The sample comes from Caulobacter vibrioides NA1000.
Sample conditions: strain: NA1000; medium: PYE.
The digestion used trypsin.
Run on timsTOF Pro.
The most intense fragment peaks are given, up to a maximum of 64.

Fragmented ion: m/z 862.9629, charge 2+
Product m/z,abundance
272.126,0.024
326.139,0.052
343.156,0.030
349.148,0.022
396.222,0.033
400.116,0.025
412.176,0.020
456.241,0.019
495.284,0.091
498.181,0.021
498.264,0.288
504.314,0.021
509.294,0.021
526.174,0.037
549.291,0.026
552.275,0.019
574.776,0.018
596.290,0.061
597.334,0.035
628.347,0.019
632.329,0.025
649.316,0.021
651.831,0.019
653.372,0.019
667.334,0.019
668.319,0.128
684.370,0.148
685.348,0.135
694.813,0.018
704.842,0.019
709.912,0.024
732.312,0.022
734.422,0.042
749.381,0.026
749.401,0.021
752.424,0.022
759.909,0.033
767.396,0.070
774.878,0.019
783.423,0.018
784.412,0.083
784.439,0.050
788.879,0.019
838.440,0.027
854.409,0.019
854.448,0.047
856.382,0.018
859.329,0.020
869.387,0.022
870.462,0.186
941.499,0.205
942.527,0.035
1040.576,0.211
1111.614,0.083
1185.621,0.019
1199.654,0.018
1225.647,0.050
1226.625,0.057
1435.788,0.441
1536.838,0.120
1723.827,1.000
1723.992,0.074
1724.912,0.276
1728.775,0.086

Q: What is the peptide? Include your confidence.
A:
- STTPLNAVASVSVPEPR (almost certain, 99%)

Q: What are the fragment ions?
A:
m/z 272.126: b3-H2O
m/z 396.222: int PLNA
m/z 498.264: y4
m/z 596.290: b6-H2O
m/z 597.334: y5
m/z 667.334: b7-H2O
m/z 668.319: b7-NH3
m/z 684.370: y6
m/z 685.348: b7
m/z 759.909: y15-H2O²⁺
m/z 767.396: b8-NH3
m/z 783.423: y7
m/z 784.412: b8
m/z 838.440: b9-NH3
m/z 854.448: precursor-NH3²⁺
m/z 870.462: y8
m/z 941.499: y9
m/z 1040.576: y10
m/z 1111.614: y11
m/z 1225.647: y12
m/z 1435.788: y14
m/z 1536.838: y15
m/z 1724.912: precursor